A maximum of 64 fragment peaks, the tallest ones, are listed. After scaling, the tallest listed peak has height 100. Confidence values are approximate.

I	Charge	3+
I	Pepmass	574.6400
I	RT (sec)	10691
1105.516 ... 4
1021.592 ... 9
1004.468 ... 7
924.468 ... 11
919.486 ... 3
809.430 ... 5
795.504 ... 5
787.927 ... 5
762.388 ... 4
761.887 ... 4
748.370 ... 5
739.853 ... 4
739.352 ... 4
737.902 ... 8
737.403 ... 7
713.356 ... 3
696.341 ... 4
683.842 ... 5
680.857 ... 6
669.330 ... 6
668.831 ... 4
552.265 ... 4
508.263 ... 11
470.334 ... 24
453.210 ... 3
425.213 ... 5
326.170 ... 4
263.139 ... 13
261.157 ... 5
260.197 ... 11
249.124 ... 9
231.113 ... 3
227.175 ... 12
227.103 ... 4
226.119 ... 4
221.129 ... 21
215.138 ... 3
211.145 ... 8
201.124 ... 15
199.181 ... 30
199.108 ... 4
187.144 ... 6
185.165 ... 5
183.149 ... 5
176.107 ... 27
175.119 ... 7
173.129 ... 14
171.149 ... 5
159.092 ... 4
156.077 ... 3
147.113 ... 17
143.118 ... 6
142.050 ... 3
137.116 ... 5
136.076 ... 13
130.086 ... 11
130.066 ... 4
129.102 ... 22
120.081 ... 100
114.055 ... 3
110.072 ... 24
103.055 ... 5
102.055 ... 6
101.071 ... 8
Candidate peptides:
1. FTISDHPQ[+0.9840]PIDPLLK [0.99]
Formula: C80H124N18O24; Precursor mass error: -3.1 ppm; Share of listed intensity explained: 65%; Cleavages seen: 9 of 14; Source protein: Cullin-associated NEDD8-dissociated protein 1 (CAND1, Q86VP6); Protein positions: 991-1005; Protein's organism: Homo sapiens; Precursor neutral mass: 1720.898 Da
Marked peaks: 110.072: Imm-H | 120.081: Imm-F | 129.102: y1-H2O | 130.086: y1-NH3 | 147.113: y1 | 173.129: internal-IS-CO | 183.149: internal-PI-CO | 187.144: y3^2+ | 199.108: internal-PQ[+0.9840]-CO | 199.181: internal-LL-CO | 201.124: internal-IS | 211.145: internal-PI | 215.138: internal-TI | 221.129: a2 | 227.103: internal-PQ[+0.9840] | 227.175: internal-LL | 231.113: b2-H2O | 249.124: b2 | 260.197: y2 | 326.170: internal-PID | 453.210: internal-ISDH | 470.334: y4 | 552.265: internal-PQ[+0.9840]PID | 680.857: y12^2+ | 737.403: y13^2+ | 737.902: y13^2+ M+1 | 787.927: y14^2+ | 795.504: y7 | 1021.592: y9

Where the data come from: Source species: Homo sapiens. The sample: material: formalin-fixed paraffin-embedded tumor tissue; clinical group: diffuse large B-cell lymphoma; mixed: patient tumor and super-SILAC cell line standard; extract: tryptic peptides, strong anion exchange fractionation. The proteins had been digested by trypsin. Peptides were fragmented with HCD.